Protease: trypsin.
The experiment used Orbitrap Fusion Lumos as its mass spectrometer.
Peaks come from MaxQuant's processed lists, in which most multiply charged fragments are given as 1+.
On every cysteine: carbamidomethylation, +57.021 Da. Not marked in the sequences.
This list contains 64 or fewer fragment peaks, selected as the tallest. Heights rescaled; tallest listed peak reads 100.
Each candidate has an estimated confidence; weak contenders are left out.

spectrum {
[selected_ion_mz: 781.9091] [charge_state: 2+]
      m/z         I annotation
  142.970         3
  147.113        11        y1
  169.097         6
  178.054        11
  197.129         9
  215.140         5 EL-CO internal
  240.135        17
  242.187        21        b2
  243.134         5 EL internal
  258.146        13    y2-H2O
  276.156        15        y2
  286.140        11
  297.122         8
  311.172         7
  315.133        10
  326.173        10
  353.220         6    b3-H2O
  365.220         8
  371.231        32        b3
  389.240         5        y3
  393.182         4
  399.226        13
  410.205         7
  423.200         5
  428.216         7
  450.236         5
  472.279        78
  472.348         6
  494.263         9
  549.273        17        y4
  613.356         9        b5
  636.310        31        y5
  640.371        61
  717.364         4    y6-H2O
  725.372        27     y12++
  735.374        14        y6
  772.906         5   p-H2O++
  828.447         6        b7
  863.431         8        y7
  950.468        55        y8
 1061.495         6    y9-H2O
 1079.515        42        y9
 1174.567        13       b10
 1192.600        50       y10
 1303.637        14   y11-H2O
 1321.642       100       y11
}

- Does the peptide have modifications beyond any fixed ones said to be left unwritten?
  No, none to report.

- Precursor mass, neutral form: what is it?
  Using (m/z − 1.00728) × 2, the mass is 1561.804 Da.

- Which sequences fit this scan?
  1. LKELESQVSCLEK: 99%